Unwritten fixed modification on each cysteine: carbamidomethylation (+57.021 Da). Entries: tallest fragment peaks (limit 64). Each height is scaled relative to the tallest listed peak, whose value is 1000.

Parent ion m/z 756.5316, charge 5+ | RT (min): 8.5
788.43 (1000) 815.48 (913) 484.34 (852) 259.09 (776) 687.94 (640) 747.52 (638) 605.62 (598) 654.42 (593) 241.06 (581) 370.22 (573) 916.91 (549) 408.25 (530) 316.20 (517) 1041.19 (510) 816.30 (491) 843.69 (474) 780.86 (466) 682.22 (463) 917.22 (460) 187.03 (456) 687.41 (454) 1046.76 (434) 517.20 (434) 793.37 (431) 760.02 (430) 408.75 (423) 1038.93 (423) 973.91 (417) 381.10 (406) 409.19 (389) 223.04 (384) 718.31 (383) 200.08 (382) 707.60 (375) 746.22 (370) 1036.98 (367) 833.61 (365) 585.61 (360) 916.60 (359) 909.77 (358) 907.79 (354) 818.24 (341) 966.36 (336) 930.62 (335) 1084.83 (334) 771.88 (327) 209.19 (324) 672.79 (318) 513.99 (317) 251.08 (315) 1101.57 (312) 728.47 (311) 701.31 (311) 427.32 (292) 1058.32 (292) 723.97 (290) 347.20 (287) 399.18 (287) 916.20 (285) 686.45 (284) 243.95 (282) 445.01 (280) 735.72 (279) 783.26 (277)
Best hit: AKKAEQGSEEEGEGEEEEEEGGESKADDPYAHLSK
Estimated confidence: 90%
Not ruled out: none close
Modifications: none
Formula: C154H236N42O69
Error: -0.9 ppm
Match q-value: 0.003
From protein: ATP-binding cassette sub-family F member 1 (ABCF1, Q8NE71)
Residues: 221-255
Protein's organism: Homo sapiens
Peaks accounted for: 815.48 y7, 484.34 y4, 916.91 y17++, 816.30 y7 13C, 687.41 b13++, 973.91 b18++, 718.31 y6, 200.08 b2, 909.77 b17++, 930.62 y8, 1058.32 b10, 347.20 y3, 399.18 b4, 735.72 b20+++, 783.26 b8-NH3

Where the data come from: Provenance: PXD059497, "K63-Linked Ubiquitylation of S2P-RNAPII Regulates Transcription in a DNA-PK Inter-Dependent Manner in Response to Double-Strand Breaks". Organism: Homo sapiens. Experimental condition: strain: U2OS; material: cell lysate immunoprecipitate; treatment: neocarzinostatin; time: 2 h; antibody: S2P-RNAPII; extract: immunoprecipitation, on-bead digestion. enzyme=trypsin. Measured on Orbitrap Fusion Lumos (HCD). Expect fragment mass errors of up to 0.5 m/z.